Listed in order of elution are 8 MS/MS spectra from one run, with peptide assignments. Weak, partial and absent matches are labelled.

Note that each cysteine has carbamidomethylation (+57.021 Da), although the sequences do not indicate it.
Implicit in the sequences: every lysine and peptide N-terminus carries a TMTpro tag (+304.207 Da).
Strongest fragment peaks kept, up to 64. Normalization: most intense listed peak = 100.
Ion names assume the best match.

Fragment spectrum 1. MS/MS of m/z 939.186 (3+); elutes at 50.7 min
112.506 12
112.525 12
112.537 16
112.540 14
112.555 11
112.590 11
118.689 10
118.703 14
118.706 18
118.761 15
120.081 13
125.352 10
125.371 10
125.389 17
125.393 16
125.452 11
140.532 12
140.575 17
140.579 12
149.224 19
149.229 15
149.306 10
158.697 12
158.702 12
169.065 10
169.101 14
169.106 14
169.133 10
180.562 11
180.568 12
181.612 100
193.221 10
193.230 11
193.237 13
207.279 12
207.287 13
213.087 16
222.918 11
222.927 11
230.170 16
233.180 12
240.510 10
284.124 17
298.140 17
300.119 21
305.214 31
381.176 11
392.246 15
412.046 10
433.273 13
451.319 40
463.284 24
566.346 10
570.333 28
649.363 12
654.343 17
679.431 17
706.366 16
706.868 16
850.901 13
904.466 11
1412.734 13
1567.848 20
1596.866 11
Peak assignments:
y1: 451.319
y2: 566.346
y3: 679.431
b1: 392.246
b2: 463.284
b3: 649.363
b10(2+): 706.366
b14(2+): 904.466
cleaved tag: 305.214
b10(2+) iso1: 706.868
Likeliest peptide: SAWPRPGEPEALPDSLQLDK as its M+1 isotope
P(correct): 90%
Mods: only the fixed ones; Intensity explained: 19%; Source protein: Retinoic acid-induced protein 1 (RAI1, Q7Z5J4); Species: Homo sapiens; Observed mass: 2814.536 Da (M+1 peak); Residues whose order the peaks leave open: P4-E10, A11-D14, S15-Q17

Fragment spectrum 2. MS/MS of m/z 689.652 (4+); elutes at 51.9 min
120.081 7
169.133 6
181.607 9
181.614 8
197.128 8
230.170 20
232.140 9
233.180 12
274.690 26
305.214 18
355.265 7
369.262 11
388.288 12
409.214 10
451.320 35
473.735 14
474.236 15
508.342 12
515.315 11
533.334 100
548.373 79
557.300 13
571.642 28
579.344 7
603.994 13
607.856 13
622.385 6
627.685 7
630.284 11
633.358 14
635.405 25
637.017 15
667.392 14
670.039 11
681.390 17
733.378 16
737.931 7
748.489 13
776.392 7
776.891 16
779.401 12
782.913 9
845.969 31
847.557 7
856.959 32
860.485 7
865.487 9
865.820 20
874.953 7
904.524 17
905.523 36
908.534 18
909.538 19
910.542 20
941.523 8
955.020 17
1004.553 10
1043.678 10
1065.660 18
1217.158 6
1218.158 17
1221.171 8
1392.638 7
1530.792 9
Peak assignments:
y1: 451.320
y2: 548.373
y2(2+): 274.690
y3: 635.405
y4: 748.489
y5: 847.557
y7: 1043.678
b1(2+): 369.262
b3(2+): 515.315
b4(2+): 579.344
b5(2+): 607.856
b6(2+): 681.390
b7(2+): 737.931
b9(2+): 856.959
b11(2+): 955.020
b12(2+): 1004.553
imm F: 120.081
cleaved tag: 305.214
Likeliest peptide: KYEQGFITDPVVLSPK plus a sodium ion in place of a proton (+21.982 Da), site not determined
P(correct): 90%
Source protein: Inosine-5'-monophosphate dehydrogenase 2 (IMPDH2, P12268); Species: Homo sapiens; Observed mass: 2754.579 Da

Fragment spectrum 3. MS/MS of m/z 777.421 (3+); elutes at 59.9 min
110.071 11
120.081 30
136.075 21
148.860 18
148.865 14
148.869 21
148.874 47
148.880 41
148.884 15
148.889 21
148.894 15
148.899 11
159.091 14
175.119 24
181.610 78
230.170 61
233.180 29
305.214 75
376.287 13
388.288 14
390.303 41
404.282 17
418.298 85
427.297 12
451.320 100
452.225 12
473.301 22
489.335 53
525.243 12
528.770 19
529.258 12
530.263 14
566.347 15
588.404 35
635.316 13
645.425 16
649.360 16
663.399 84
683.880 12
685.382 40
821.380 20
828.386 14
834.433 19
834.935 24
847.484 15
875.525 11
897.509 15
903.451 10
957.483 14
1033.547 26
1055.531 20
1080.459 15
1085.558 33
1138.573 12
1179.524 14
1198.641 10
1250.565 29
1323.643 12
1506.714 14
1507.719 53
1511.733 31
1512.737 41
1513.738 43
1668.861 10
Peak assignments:
y1: 451.320
y2: 566.347
y3: 663.399
y7: 1198.641
y8(2+): 649.360
b1: 418.298
b2: 489.335
b3: 588.404
b4: 645.425
b6: 847.484
b8: 1033.547
a1: 390.303
imm W: 159.091
cleaved tag: 305.214
Likeliest peptide: IAVGSDADVVIWDPDK with a sodium ion in place of a proton (+21.982 Da); the site is not settled
P(correct): 90%
Source protein: Dihydropyrimidinase-related protein 1 (CRMP1, Q14194); Species: Homo sapiens; Observed mass: 2329.241 Da

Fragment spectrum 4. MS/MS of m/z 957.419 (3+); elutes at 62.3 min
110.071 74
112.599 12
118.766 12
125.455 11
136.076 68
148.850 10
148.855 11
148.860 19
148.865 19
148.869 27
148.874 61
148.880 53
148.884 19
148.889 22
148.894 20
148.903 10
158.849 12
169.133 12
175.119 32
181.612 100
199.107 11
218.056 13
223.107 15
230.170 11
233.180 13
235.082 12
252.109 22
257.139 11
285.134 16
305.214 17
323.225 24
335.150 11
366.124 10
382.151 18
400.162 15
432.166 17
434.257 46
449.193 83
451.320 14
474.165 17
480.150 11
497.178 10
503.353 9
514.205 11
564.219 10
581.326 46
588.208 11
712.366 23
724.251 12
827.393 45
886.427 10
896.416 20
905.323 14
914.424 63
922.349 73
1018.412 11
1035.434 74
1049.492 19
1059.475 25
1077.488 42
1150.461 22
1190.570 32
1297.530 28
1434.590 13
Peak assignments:
y1: 175.119
y2: 335.150
y3: 449.193
y4: 564.219
y5: 724.251
y7: 922.349
y8: 1035.434
y9: 1150.461
y10: 1297.530
y11: 1434.590
b1: 434.257
b2: 581.326
b3: 712.366
b4: 827.393
b5: 914.424
b6: 1077.488
b7: 1190.570
y3-17: 432.166
y7-17: 905.323
y8-17: 1018.412
b5-18: 896.416
b6-18: 1059.475
a5: 886.427
a6: 1049.492
int PT: 199.107
int NH: 252.109
int HF-28: 257.139
int HF: 285.134
int HFD: 400.162
int PTCD: 474.165
int NHFD: 514.205
int PTCDN: 588.208
imm H: 110.071
imm Y: 136.076
cleaved tag: 305.214
Likeliest peptide: EFMDSYLMNHFDLPTCDNCR as its M+1 isotope
P(correct): 99%
Mods: only the fixed ones; Intensity explained: 64%; Source protein: DNA repair protein complementing XP-A cells (XPA, P23025); Species: Homo sapiens; Observed mass: 2869.235 Da (M+1 peak); Residues whose order the peaks leave open: M8-N9, P14-T15

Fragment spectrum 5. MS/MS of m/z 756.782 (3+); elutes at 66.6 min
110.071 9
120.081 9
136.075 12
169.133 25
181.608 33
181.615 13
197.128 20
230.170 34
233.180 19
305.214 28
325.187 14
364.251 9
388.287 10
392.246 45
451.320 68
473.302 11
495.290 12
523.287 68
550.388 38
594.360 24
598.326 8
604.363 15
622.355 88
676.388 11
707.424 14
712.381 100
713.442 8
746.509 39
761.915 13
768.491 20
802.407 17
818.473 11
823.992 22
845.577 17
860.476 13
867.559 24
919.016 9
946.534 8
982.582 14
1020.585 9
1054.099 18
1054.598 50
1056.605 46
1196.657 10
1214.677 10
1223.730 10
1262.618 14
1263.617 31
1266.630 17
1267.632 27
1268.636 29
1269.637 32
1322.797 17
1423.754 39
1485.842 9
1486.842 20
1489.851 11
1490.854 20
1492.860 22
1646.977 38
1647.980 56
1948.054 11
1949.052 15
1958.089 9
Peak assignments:
y1: 451.320
y2: 550.388
y4: 746.509
y5: 845.577
y6: 982.582
y8: 1223.730
y9: 1322.797
y12: 1646.977
y12(2+): 823.992
b1: 392.246
b2: 523.287
b3: 622.355
b5: 818.473
b6: 946.534
b10: 1423.754
a1: 364.251
a2: 495.290
a3: 594.360
int PVQ: 325.187
cleaved tag: 305.214
y12 iso1: 1647.980
Likeliest peptide: SMVPVQVQLDVPVVK with a sodium ion in place of a proton (+21.982 Da) (unlocalised)
P(correct): 90%
Source protein: Regulator of chromosome condensation (RCC1, P18754); Species: Homo sapiens; Observed mass: 2267.324 Da

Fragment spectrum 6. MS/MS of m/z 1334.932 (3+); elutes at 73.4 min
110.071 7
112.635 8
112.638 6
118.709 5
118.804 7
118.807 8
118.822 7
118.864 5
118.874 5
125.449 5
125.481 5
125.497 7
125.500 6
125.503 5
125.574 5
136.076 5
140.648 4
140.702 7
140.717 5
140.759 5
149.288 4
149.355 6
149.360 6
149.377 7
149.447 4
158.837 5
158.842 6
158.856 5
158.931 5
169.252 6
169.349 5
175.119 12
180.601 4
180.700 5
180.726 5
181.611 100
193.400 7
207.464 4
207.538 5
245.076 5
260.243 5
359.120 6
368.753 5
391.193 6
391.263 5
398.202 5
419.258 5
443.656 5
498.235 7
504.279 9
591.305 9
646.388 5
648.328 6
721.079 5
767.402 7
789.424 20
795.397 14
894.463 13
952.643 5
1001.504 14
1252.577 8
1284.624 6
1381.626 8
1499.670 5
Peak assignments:
y1: 175.119
y3: 391.193
y4: 504.279
y6: 789.424
y8: 1001.504
y11: 1284.624
b1: 419.258
b3: 591.305
b4: 648.328
b5: 795.397
b6: 894.463
b9: 1252.577
b10: 1381.626
a1: 391.263
a5: 767.402
int DQD: 359.120
int PDWV: 498.235
imm H: 110.071
imm Y: 136.076
Likeliest peptide: NGDGFVDQDEYIADMFSHEENGPEPDWVLSER as its M+1 isotope
P(correct): 85%
Close rivals: NGDGFVDQDEYIADMFSHEEN(deam)GPEPDWVLSER [5%]
Either deamidation, or the instrument picked a heavier isotope.
Mods: only the fixed ones; Intensity explained: 33%; Source protein: Reticulocalbin-1 (RCN1, Q15293); Species: Homo sapiens; Observed mass: 4001.774 Da (M+1 peak); Residues whose order the peaks leave open: G2-D3, D7-D9, Y11-N21, G22-E24, P25-D26, W27-V28, S30-E31

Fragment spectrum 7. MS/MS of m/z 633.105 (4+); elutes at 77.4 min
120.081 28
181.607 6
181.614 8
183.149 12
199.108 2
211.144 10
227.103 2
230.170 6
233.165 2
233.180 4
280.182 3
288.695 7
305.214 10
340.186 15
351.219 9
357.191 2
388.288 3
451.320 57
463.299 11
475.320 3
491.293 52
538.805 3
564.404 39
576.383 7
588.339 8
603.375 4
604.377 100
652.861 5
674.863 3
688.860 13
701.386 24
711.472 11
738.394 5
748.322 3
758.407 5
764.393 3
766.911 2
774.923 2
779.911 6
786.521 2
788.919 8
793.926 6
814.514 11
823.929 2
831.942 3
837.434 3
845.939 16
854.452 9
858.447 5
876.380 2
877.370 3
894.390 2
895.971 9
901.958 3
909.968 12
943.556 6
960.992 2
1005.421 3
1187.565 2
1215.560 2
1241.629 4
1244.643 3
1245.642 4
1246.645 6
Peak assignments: -
Likeliest peptide: no confident match
Observed mass: 2528.391 Da

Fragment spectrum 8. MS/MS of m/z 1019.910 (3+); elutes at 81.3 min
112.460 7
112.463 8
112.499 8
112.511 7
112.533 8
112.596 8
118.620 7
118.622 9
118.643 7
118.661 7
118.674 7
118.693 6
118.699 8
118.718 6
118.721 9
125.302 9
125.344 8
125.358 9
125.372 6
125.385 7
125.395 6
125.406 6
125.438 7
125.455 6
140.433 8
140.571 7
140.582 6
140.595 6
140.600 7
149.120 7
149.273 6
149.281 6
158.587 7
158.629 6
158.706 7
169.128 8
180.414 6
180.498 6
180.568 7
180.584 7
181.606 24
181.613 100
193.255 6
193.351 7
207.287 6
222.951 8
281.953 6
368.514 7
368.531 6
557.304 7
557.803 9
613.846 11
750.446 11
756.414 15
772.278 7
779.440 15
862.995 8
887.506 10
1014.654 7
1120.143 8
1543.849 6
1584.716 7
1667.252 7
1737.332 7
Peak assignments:
y4: 779.440
b4: 750.446
b5: 887.506
b7(2+): 557.304
b8(2+): 613.846
b11(2+): 756.414
b7(2+) iso1: 557.803
Likeliest peptide: FALNHPELVEGLVLINVDPCAK as its M+1 isotope
P(correct): 80%
Observed mass: 3056.708 Da (M+1 peak)

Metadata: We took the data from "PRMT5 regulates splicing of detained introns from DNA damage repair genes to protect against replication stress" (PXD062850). Species: Homo sapiens. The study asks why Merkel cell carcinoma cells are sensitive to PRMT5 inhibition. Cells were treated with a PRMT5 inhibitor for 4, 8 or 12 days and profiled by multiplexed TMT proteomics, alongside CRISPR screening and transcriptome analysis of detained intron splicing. Conditions of this sample: material: Merkel cell carcinoma cells. enzyme=trypsin. The fragmentation method was HCD, and the measurements were made on Orbitrap Eclipse.